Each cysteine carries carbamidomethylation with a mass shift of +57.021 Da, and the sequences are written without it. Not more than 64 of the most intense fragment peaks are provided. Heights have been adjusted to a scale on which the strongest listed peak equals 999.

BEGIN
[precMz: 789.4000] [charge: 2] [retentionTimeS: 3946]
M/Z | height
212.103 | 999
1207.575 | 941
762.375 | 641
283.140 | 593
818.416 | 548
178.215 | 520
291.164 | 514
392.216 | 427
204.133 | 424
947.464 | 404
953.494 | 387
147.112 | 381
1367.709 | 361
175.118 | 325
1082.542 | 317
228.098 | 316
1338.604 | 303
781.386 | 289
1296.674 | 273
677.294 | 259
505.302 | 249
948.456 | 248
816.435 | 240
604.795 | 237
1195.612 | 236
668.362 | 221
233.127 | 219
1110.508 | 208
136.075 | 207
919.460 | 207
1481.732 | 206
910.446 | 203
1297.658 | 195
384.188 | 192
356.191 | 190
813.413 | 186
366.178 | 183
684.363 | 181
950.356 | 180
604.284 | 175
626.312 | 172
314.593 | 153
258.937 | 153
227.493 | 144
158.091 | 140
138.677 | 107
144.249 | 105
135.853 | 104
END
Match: PNATLEHFYLTSGK (very high)
Formula: C72H108N18O22; Intensity explained: 34%; Cleavages seen: 10 of 13; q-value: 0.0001; Protein match: Ceramide synthase 2 (CERS2, Q96G23); Protein positions: 80-93
Peak identities: 136.08 is imm. Y, 147.11 is y1, 204.13 is y2, 212.10 is b2, 283.14 is b3, 291.16 is y3, 356.19 is a4, 366.18 is b4-H2O, 384.19 is b4, 392.22 is y4, 505.30 is y5, 626.31 is b6, 668.36 is y6, 910.45 is b8

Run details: Organism: Homo sapiens. For digestion, trypsin was used. Instrument used: Orbitrap Fusion Lumos.